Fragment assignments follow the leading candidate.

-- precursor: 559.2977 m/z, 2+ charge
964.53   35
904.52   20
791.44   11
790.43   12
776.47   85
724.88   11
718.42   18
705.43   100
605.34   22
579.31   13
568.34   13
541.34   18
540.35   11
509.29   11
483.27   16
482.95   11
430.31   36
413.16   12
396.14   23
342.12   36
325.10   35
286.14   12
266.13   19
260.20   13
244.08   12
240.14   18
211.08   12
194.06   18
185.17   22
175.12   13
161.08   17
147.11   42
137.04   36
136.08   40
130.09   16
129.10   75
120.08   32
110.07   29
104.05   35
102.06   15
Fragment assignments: 147.11 is y1 +K | 260.20 is y2 +L | 430.31 is y4 +GL | 705.43 is y6 +FQ | 776.47 is y7 +A | 964.53 is y9 +GM | 211.08 is b2 +H[Oxidation]G | 342.12 is b3 +M | 413.16 is b4 +A | 129.10 is y1-H2O | 130.09 is y1-NH3 | 541.34 is y5-NH3 | 104.05 is M immonium | 110.07 is H immonium | 120.08 is F immonium
Best candidate: H[Oxidation]GMAFQGLLK (confidence 0.80); HGM[Oxidation]AFQGLLK (confidence 0.20)
The peaks do not settle the modification site.
Protein match: Ferritin- like diiron domain protein (DEACI_0288, A0A8S0WDX7)

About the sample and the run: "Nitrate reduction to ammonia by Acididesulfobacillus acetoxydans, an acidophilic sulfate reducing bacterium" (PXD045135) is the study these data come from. Taxonomy: Acididesulfobacillus acetoxydans. Experimental condition: strain: DSM 29876; material: cells; medium: anoxic basal medium with glycerol and yeast extract; time: mid-exponential phase; treatment: nitrate as electron acceptor (20 mM nitrate). Proteins were cut into peptides with trypsin. The instrument in this experiment was Orbitrap Exploris 480; ions were fragmented by HCD.